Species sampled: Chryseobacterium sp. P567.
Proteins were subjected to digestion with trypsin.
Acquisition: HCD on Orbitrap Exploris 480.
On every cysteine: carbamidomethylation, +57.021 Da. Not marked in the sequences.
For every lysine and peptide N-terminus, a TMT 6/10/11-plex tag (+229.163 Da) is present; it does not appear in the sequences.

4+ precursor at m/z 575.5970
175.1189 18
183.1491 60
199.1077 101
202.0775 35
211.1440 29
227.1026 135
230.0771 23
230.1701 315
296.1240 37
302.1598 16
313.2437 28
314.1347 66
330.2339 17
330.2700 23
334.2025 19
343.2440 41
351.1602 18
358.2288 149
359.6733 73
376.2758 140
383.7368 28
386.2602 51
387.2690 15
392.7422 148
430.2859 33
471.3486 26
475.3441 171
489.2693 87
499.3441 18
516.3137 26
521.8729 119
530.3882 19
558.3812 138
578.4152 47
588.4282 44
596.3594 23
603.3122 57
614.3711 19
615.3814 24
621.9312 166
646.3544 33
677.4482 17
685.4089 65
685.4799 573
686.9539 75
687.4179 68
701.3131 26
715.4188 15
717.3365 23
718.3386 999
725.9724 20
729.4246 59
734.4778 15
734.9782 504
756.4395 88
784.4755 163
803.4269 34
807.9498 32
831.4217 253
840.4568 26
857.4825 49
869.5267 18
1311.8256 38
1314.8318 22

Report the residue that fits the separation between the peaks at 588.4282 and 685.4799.
The gap is 97.0517, which matches proline (P), residue mass 97.0528.

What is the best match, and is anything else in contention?
QMNDLPESLKPIVK
Confidence: very high, 99%

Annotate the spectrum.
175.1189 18 ?
183.1491 60 int(LP-CO)
199.1077 101 int(PE-CO)
202.0775 35 ?
211.1440 29 int(LP)
227.1026 135 int(PE)
230.0771 23 int(ND)
230.1701 315 intact tag
296.1240 37 int(PES-H2O)
302.1598 16 ?
313.2437 28 ?
314.1347 66 int(PES)
330.2339 17 a1
330.2700 23 ?
334.2025 19 ?
343.2440 41 y4(2+)
351.1602 18 ?
358.2288 149 b1
359.6733 73 ?
376.2758 140 y1
383.7368 28 ?
386.2602 51 ?
387.2690 15 ?
392.7422 148 ?
430.2859 33 ?
471.3486 26 int(LK)
475.3441 171 y2
489.2693 87 b2
499.3441 18 ?
516.3137 26 ?
521.8729 119 y5(2+)
530.3882 19 ?
558.3812 138 int(SLK)
578.4152 47 y6(2+)
588.4282 44 y3
596.3594 23 ?
603.3122 57 b3
614.3711 19 ?
615.3814 24 ?
621.9312 166 y7(2+)
646.3544 33 ?
677.4482 17 y8-H2O(2+)
685.4089 65 ?
685.4799 573 y4
686.9539 75 ?
687.4179 68 ?
701.3131 26 b4-NH3
715.4188 15 ?
717.3365 23 ?
718.3386 999 b4
725.9724 20 y9-H2O(2+)
729.4246 59 ?
734.4778 15 ?
734.9782 504 y9(2+)
756.4395 88 ?
784.4755 163 int(PESLK)
803.4269 34 a5
807.9498 32 b10(2+)
831.4217 253 b5
840.4568 26 ?
857.4825 49 ?
869.5267 18 ?
1311.8256 38 ?
1314.8318 22 ?

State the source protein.
ATP synthase subunit alpha (atpA, A0A5R9PUY3, Chryseobacterium indologenes), residues 320 to 333.

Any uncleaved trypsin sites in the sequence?
No.

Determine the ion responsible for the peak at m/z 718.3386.
Ion: b4. m/z: 718.3386. Corresponds to the first 4 residues (QMND), charge 1+.